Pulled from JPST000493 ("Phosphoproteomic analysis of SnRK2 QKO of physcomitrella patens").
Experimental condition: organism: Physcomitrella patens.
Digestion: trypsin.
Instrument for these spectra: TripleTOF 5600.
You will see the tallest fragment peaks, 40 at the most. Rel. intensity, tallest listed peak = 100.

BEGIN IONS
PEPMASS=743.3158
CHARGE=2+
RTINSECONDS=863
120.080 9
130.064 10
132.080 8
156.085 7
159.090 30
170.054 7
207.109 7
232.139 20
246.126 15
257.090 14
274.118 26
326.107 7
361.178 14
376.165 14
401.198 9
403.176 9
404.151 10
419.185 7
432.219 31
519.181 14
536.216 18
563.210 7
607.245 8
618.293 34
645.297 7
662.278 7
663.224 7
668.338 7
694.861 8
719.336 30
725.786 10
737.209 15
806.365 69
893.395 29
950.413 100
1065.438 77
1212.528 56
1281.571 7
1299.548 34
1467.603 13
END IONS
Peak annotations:
232.139	y(2)
361.178	y(3)
432.219	y(4)
618.293	y(6)
719.336	y(7)
806.365	y(8)
893.395	y(9)
950.413	y(10)
1065.438	y(11)
1212.528	y(12)
1299.548	y(13)
274.118	b(2)
536.216	b(4)
403.176	b(3)-H2O
246.126	a(2)
120.080	imm. F
159.090	imm. W
Hits:
1. WSFDGSSTGQ[Deamidated]AEGR (0.95)
PTMs: deamidation on Q10; Molecular formula: C62H88N18O25; Mass error: +0.2 ppm; Intensity explained: 74%; Backbone bonds with an ion: 11 of 13; Order taken from the database: G9-Q10, G13-R14